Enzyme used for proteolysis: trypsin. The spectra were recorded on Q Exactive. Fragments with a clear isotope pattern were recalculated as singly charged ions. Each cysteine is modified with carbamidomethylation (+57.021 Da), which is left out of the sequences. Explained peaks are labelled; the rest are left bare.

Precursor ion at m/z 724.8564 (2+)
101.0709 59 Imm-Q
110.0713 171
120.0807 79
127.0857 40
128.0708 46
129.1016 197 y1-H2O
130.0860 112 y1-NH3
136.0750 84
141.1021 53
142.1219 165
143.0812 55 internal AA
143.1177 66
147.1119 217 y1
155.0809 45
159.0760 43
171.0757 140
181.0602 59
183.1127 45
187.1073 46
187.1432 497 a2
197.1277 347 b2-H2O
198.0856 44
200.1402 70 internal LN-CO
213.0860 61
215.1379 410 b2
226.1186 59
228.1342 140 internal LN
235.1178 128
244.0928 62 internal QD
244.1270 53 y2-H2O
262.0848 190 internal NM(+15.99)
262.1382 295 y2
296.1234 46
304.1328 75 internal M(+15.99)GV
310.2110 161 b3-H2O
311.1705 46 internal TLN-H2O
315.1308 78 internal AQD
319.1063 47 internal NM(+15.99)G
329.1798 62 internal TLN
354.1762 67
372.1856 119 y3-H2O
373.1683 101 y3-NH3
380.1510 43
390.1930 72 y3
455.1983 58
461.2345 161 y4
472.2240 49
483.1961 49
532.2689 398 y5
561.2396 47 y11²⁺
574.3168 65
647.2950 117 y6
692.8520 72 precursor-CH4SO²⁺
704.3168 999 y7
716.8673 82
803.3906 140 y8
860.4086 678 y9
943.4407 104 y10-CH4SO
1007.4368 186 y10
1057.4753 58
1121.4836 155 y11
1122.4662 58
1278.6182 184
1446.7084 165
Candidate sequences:
1) ITLNM(+15.99)GVGDAAQDK (confidence 99%)
PTMs: oxidation on M5
Theoretical neutral mass: 1447.6977 Da
Mass error: +0.4 ppm
Backbone bonds with an ion: 12 of 13
Stretches of unproven order: I1-T2